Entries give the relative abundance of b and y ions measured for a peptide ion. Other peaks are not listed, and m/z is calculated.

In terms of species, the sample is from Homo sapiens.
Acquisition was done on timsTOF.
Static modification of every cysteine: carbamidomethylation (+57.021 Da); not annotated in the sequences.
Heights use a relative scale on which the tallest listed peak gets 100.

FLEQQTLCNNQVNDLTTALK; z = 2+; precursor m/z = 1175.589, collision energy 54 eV
331.234 = 82% y3
390.202 = 63% b3
432.282 = 15% y4
518.261 = 67% b4
533.329 = 100% y5
646.320 = 40% b5
646.413 = 59% y6
747.367 = 74% b6
761.440 = 74% y7
860.451 = 23% b7
875.483 = 93% y8
974.552 = 90% y9
1020.482 = 68% b8
1216.653 = 40% y11
1330.696 = 60% y12
1490.727 = 43% y13

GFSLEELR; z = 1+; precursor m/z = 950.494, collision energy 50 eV
288.203 = 89% y2
417.246 = 100% y3
534.256 = 47% b5
546.288 = 32% y4
659.372 = 41% y5
663.298 = 46% b6

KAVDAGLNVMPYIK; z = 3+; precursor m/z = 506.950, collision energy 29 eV
260.197 = 36% y2
414.235 = 37% b4
423.260 = 12% y3
485.272 = 18% b5
520.313 = 51% y4
542.293 = 100% b6
553.307 = 43% y10²⁺
651.353 = 46% y5
655.377 = 50% b7
750.422 = 35% y6
769.420 = 38% b8
864.465 = 71% y7
868.489 = 11% b9

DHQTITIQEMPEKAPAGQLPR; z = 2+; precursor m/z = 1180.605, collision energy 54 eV
381.152 = 74% b3
595.283 = 26% b5
641.373 = 68% y6
696.331 = 68% b6
738.426 = 100% y7
809.415 = 13% b7
937.558 = 62% y9
1066.516 = 38% b9
1197.557 = 55% b10
1294.694 = 39% y12

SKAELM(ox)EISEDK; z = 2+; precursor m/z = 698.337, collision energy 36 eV
287.171 = 58% b3
416.214 = 21% b4
478.214 = 62% y4
591.298 = 100% y5
720.341 = 38% y6
867.376 = 55% y7
918.460 = 54% b8
1109.503 = 23% y9
1180.540 = 77% y10

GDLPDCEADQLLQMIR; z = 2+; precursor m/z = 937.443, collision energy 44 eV
419.243 = 26% y3
547.302 = 51% y4
658.250 = 19% b6
660.386 = 12% y5
773.470 = 58% y6
787.293 = 21% b7
901.529 = 51% y7
973.357 = 64% b9
1016.556 = 100% y8
1087.593 = 72% y9

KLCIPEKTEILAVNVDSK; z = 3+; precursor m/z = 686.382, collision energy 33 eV
448.240 = 47% y4
515.301 = 95% b4
550.294 = 74% b9²⁺
606.836 = 64% b10²⁺
661.352 = 59% y6
663.378 = 62% b11²⁺
698.897 = 61% b12²⁺
732.389 = 73% y7
741.396 = 54% b6
771.922 = 100% y14²⁺
828.464 = 69% y15²⁺
845.473 = 37% y8
908.480 = 17% y16²⁺
958.557 = 26% y9
965.022 = 52% y17²⁺

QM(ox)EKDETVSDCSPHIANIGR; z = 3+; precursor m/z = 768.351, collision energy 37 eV
405.144 = 79% b3
439.254 = 61% y8²⁺
459.267 = 52% y4
530.305 = 17% y5
562.785 = 73% y10²⁺
590.245 = 100% b10²⁺
643.389 = 48% y6
763.873 = 67% y14²⁺
780.448 = 50% y7
877.500 = 25% y8
878.356 = 66% b7
885.907 = 55% y16²⁺
964.532 = 22% y9
1014.476 = 28% y18²⁺
1036.457 = 48% b18²⁺
1064.967 = 82% b19²⁺
1124.563 = 31% y10
1239.590 = 8% y11

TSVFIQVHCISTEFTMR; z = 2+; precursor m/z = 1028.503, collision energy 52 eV
288.155 = 54% b3
407.207 = 58% y3
435.224 = 46% b4
548.308 = 35% b5
554.276 = 67% y4
676.366 = 31% b6
775.435 = 55% b7
871.398 = 93% y7
912.494 = 43% b8
984.482 = 7% y8
1072.524 = 49% b9
1144.513 = 100% y9
1281.571 = 7% y10
1380.640 = 38% y11
1621.782 = 8% y13

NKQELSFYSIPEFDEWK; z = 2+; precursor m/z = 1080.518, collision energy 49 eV
371.204 = 80% b3
462.235 = 62% y3
500.246 = 100% b4
613.330 = 26% b5
700.362 = 37% b6
724.330 = 49% y5
847.431 = 32% b7
950.425 = 48% y7
1010.494 = 91% b8
1063.510 = 23% y8
1097.526 = 25% b9
1150.542 = 44% y9

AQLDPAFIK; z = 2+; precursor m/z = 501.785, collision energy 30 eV
260.197 = 30% y2
313.187 = 20% b3
407.265 = 71% y3
428.214 = 17% b4
478.302 = 46% y4
525.267 = 27% b5
575.355 = 100% y5
596.304 = 33% b6
690.382 = 19% y6
743.372 = 25% b7
803.466 = 85% y7